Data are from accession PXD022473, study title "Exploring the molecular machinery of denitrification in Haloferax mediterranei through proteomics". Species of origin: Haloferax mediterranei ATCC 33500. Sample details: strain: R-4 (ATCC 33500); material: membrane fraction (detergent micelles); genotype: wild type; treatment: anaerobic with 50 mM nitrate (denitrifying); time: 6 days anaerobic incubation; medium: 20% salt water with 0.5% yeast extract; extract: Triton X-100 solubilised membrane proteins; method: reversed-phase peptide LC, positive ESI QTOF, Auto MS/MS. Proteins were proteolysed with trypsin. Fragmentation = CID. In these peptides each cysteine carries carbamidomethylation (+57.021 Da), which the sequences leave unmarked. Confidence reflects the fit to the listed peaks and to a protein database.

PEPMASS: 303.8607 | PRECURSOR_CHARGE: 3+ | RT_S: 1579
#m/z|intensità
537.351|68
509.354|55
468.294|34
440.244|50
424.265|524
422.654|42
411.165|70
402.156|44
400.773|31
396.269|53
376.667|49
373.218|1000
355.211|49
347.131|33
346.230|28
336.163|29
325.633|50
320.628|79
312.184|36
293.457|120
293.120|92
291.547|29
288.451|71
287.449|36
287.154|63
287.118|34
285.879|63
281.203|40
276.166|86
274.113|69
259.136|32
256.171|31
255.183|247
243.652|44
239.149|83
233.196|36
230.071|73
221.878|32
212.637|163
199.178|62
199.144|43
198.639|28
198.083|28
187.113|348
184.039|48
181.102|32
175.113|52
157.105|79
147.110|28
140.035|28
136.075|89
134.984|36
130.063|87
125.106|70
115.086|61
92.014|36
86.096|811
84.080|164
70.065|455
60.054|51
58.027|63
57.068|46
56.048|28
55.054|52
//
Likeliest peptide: VRPALPTR - 70%
Marked peaks: y3 (373.218) | immonium L/I (86.096) | b4 (424.265) | immonium P (70.065) | y3^2 (187.113) | b4^2 (212.637) | y2 (276.166) | b2-NH3 (239.149) | b5 (537.351) | a5 (509.354) | a4 (396.269) | y3-H2O (355.211) | y4^2 (243.652) | y4-H2O (468.294) | y2-NH3 (259.136)